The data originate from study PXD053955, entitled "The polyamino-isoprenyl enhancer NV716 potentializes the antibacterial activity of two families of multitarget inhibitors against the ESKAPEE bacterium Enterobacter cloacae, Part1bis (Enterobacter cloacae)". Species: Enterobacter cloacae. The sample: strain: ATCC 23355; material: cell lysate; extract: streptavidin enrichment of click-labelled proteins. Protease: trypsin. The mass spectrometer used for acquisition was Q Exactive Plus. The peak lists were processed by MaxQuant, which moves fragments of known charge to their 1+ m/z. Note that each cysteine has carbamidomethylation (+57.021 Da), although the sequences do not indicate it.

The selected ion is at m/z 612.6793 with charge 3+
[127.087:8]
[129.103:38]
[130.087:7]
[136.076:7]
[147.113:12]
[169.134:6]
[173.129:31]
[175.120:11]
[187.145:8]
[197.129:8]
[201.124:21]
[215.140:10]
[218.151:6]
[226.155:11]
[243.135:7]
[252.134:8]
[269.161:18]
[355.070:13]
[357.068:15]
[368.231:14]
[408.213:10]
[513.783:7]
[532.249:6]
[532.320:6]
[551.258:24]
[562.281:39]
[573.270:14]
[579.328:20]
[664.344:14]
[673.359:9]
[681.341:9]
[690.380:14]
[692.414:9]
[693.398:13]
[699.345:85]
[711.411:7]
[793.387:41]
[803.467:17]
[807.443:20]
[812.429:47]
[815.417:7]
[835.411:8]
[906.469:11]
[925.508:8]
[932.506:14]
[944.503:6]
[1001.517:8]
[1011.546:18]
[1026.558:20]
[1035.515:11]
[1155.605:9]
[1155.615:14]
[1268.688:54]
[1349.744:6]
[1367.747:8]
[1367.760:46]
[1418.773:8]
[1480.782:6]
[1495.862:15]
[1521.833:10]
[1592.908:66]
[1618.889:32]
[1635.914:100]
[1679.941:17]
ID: ISPK[+43.0058]VLETILHSEQAK
Match confidence: 80%
Lower-ranked matches: [+43.0058]-ISPKVLETILHSEQAK [10%]
The site of the modification is ambiguous.
Peak labels (top candidate): y1-H2O 129.103 | y1-NH3 130.087 | y1 147.113 | a2 173.129 | int. TI-CO 187.145 | int. TI-H2O 197.129 | b2 201.124 | int. TI 215.140 | y2 218.151 | int. LE 243.135 | int. PK[+43.0058] 269.161 | int. PK[+43.0058]V 368.231 | y9^2+ 513.783 | y5 562.281 | y6 699.345 | int. PK[+43.0058]VLET 711.411 | y7 812.429 | y8 925.508 | y9 1026.558 | y10 1155.605 | y11 1268.688 | y12-H2O 1349.744 | y12 1367.747 | y13-NH3 1521.833 | b14 1618.889 | y14 1635.914